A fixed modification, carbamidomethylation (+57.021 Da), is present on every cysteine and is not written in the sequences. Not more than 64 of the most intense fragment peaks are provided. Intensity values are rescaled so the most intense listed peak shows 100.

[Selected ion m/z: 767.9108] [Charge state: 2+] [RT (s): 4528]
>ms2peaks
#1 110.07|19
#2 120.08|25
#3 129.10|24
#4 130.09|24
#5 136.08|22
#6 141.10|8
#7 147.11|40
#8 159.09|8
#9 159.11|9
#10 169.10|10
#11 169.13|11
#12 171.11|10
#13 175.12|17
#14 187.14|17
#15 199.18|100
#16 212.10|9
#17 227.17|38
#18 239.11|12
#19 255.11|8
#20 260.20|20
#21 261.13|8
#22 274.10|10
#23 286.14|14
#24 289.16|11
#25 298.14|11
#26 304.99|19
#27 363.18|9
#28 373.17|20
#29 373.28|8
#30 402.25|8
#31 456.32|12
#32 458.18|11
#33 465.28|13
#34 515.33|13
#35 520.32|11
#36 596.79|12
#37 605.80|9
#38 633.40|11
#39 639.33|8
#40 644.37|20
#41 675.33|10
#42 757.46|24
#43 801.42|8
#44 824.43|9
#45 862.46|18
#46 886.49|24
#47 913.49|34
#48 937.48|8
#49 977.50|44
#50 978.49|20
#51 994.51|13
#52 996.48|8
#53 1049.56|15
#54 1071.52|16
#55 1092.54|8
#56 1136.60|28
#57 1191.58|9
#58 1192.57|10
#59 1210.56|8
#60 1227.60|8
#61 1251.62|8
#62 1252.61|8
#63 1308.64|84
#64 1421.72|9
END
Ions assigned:
Y immonium 136.08
y1 175.12
a2 199.18
b2 227.17
internal LGD 286.14
y2 289.16
internal LGDS 373.17
y3 402.25
y4 515.33
y5 644.37
y6 757.46
y7 886.49
y8 1049.56
y9 1136.60
y10 1251.62
y10 iso1 1252.61
y11 1308.64
y12 1421.72
Interpretation: LLGDSYELELLNR
How sure: very strong, 99%
Modifications: none
Formula: C68H111N17O23
Calculated monoisotopic mass: 1533.8039 Da
Precursor error: +2.1 ppm
Backbone bonds with an ion: 12 of 12
Neutral mass: 1533.807 Da
Order not fixed by the main ion series: none
Further peaks fit a co-eluting peptide: IITHPNFNGNTLDNDIM(+15.99)LIK, 3+, precursor 767.07. Ions: y1 147.11, y2 260.20, y3 373.28, b4 465.28, y4 520.32, y5 633.40, y7 862.46, y8 977.50, b9 994.51

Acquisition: Proteolysis was carried out with trypsin. Tandem mass spectra were obtained on Q Exactive HF-X by means of HCD fragmentation.